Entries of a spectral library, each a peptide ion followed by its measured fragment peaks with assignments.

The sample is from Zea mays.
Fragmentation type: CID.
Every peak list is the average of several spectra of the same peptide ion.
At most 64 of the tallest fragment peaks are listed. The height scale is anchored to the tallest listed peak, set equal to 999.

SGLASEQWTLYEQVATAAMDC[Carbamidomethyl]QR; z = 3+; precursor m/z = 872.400
(329.176, 106) [b4]
(416.208, 123) [b5]
(421.165, 167) [int(YEQ)]
(463.201, 139) [y3]
(578.227, 412) [y4]
(635.292, 118)
(673.305, 269) [b7]
(675.299, 90)
(683.313, 196)
(709.266, 661) [y5]
(747.338, 199)
(775.368, 172)
(780.302, 999) [y6]
(796.872, 283)
(831.388, 83) [a8]
(832.388, 157)
(851.337, 716) [y7]
(859.382, 310) [b8]
(866.720, 99) [parent-NH3+++]
(883.410, 89)
(909.423, 141)
(942.418, 123) [b9-H2O]
(952.383, 821) [y8]
(960.427, 193) [b9]
(1023.420, 838) [y9]
(1055.504, 180) [b10-H2O]
(1073.511, 235) [b10]
(1122.488, 147) [y10]
(1162.050, 315)
(1236.570, 126) [b11]
Probability: 0.99

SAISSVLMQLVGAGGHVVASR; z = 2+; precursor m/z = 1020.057
(333.186, 212) [y3]
(432.251, 275) [y4]
(440.240, 92)
(527.276, 195) [b6-H2O]
(640.354, 243) [b7-H2O]
(658.365, 315) [b7]
(725.396, 226) [y7]
(782.413, 446) [y8]
(789.409, 352) [b8]
(853.450, 251) [y9]
(885.480, 81)
(910.476, 999) [y10]
(917.463, 264) [b9]
(1009.547, 383) [y11]
(1012.542, 162) [b10-H2O]
(1030.556, 276) [b10]
(1032.554, 149)
(1122.623, 237) [y12]
(1129.601, 109) [b11]
(1250.678, 176) [y13]
(1251.693, 189) [y13 M+1]
(1381.730, 82) [y14]
Probability: 0.99